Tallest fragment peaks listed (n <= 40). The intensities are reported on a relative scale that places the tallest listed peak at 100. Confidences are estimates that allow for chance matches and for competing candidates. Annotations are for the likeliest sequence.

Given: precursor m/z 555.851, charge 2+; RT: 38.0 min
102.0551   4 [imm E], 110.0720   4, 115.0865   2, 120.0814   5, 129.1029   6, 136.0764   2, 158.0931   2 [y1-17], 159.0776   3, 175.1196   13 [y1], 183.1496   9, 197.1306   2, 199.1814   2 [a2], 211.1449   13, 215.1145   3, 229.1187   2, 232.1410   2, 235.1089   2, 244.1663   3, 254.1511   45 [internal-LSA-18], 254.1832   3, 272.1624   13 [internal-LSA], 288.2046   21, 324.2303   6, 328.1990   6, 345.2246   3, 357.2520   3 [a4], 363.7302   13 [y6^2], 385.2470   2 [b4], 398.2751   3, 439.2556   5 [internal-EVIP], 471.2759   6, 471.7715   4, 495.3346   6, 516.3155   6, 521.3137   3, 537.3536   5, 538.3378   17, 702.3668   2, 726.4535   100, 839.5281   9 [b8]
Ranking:
#1 LLSALEVIPR | fairly high
Modified residues: none | Theoretical neutral mass: 1109.6808 Da | Intensity explained: 31% | Cleavages seen: 3 of 9 | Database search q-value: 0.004

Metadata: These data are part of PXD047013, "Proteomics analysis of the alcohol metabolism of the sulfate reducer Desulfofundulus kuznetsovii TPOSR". Species of origin: Desulfofundulus sp. TPOSR. Enzyme: trypsin. Instrument: Orbitrap Exploris 480 (fragmentation by HCD).